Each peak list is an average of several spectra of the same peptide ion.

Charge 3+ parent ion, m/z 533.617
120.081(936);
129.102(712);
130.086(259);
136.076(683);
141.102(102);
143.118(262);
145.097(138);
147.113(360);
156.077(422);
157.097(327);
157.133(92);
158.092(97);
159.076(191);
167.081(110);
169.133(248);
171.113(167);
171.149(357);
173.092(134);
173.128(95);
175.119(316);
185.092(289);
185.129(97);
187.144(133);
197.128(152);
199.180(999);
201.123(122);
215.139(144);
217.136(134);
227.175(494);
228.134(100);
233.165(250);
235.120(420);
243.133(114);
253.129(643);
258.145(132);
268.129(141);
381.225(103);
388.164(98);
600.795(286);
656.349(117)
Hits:
#1 LLATPSTC(+57.02)VQFKPH, probability 90%
PTMs: carbamidomethylation on C8
Molecular formula: C72H115N19O20S
Monoisotopic mass: 1597.8286 Da
Bond coverage: 6 of 13
Species: Escherichia coli
Annotated peaks: Imm-F at 120.081; y1 at 156.077; a2 at 199.180; b2 at 227.175; y2-H2O at 235.120; y2 at 253.129; y3 at 381.225; internal C(+57.02)VQ at 388.164; y10++ at 600.795; y5 at 656.349

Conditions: Species of origin: Escherichia coli. Spectra were acquired by HCD fragmentation.